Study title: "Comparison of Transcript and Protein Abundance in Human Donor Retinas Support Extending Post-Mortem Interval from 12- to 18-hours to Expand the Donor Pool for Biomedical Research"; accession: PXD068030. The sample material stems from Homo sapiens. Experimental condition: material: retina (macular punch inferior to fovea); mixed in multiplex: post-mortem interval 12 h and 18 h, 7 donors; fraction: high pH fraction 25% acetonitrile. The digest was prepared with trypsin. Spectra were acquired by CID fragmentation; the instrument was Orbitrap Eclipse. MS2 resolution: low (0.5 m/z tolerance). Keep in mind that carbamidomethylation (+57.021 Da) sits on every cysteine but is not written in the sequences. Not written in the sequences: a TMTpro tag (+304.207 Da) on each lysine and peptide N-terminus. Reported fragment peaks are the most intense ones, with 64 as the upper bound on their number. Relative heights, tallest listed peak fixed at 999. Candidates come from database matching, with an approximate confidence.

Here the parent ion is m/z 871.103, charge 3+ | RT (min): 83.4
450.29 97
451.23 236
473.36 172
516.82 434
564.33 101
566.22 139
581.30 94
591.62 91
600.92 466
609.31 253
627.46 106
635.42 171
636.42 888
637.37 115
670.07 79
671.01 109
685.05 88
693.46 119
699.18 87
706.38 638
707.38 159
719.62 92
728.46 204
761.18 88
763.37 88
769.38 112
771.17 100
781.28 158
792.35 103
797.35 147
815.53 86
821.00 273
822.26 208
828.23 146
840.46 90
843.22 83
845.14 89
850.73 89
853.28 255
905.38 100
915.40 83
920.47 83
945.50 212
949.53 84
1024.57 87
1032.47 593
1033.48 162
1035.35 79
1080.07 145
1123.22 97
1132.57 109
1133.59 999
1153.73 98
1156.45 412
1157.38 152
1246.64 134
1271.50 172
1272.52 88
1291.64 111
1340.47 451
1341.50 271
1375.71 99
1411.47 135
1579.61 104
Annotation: 771.17 [y8], 828.23 [y9], 915.40 [y10], 1156.45 [y13], 1340.47 [y15], 1411.47 [y16], 1579.61 [y18], 635.42 [b4], 706.38 [b5], 945.50 [b8], 1032.47 [b9], 516.82 [b9^2], 600.92 [b11^2], 1271.50 [b12], 636.42 [b12^2], 685.05 [b13^2], 728.46 [b14^2], 949.53 [b20^2], 1080.07 [b23^2], 1153.73 [b24^2], 451.23 [a2], 707.38 [b5 M+1], 1033.48 [b9 M+1], 1157.38 [y13 M+1], 1272.52 [b12 M+1], 1341.50 [y15 M+1]
Sequence: SSGVAPAASPAAPSPGSSGGGGFFSSL
ID confidence: probable
Chemical formula: C108[13C]7H176N28[15N]2O39
Monoisotopic mass: 2610.2887 Da
Explained intensity: 55%
Protein match: Synapsin-1 (SYN1, P17600)
Location: 54-80
Species: Homo sapiens
Precursor neutral mass: 2610.287 Da
Cleavage: one end was not made by the enzyme